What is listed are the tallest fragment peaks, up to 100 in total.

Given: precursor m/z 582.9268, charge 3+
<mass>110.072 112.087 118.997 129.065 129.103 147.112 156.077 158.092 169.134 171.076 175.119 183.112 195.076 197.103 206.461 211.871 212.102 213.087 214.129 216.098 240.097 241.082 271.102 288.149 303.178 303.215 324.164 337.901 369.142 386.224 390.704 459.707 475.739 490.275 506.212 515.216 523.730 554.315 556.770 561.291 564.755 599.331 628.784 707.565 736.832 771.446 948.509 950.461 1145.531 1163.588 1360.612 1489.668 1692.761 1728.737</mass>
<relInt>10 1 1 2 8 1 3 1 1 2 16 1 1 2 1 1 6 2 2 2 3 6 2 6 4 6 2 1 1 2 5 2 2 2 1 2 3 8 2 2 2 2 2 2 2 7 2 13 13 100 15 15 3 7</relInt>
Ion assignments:
ion	m/z
y1	175.119
y4^2	288.149
y7^2	459.707
y8^2	523.730
y9	1145.531
y11	1360.612
y12	1489.668
y1-17	158.092
y8-17^2	515.216
y9-17^2	564.755
y10-17^2	628.784
y12-17^2	736.832
b2-18	240.097
b2-17	241.082
b3-18	369.142
imm(R-17)	112.087
Assignment: QEESQVQNNDERDR
Est. probability: 99%
PTMs: none
Chemical formula: C66H107N25O31
Precursor error: +1.2 ppm
Share of listed intensity explained: 29%
Bonds covered: 7 of 13
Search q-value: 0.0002
From protein: Heterogeneous nuclear ribonucleoprotein M isoform X1 (LOC411969, A0A7M7GYP7)
Location: 4-17
Taxon: Apis mellifera
Order not shown by the fragments: Q1-E2, S4-Q5, N8-D10, E11-D13

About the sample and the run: The sample is from Apis mellifera. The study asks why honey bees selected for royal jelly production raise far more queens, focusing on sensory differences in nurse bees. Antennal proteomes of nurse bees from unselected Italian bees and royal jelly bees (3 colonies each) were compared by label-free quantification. Nurse bee antennae homogenized in liquid nitrogen, urea/thiourea/CHAPS lysis, trypsin digestion, high pH reversed-phase fractionation into 7 fractions; nano-LC-MS/MS on Q Exactive HF with EASY-nLC 1200; label-free quantification in PEAKS. Digestion protease: trypsin.